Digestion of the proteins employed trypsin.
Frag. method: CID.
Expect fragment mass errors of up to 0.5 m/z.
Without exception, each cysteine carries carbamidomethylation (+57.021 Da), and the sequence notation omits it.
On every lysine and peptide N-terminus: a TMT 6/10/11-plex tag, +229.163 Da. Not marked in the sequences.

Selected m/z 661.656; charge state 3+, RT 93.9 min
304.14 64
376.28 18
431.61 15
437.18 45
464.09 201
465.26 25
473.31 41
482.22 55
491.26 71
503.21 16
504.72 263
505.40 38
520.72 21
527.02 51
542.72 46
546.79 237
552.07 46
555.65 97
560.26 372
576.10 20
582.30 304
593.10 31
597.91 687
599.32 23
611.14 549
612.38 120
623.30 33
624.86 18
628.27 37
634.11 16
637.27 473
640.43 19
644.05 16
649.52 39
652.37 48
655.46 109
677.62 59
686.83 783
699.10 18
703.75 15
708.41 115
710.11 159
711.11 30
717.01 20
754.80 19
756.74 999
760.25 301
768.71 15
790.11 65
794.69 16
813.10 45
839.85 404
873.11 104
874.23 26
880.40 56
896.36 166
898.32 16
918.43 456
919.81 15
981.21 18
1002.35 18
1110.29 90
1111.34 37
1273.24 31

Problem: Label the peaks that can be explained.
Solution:
b9++: 686.83
y4: 611.14
b8++: 637.27
b12++: 918.43
b10++: 760.25
b7-H2O++: 546.79
y3: 464.09
y5: 710.11
p-H2O+++: 655.46
y6: 873.11
b7++: 555.65
b7: 1110.29
b6++: 491.26
y2: 304.14
b5: 880.40
b6-H2O++: 482.22
y8++: 552.07
y6++: 437.18
b7 isotope: 1111.34
b8-H2O++: 628.27
y4-H2O: 593.10
y5 isotope: 711.11
y6 isotope: 874.23
y3 isotope: 465.26
y7: 1002.35

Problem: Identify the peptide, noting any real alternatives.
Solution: {"IWTSYTEYVFCRE": 0.99}

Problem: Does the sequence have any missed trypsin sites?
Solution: 1, located after R12.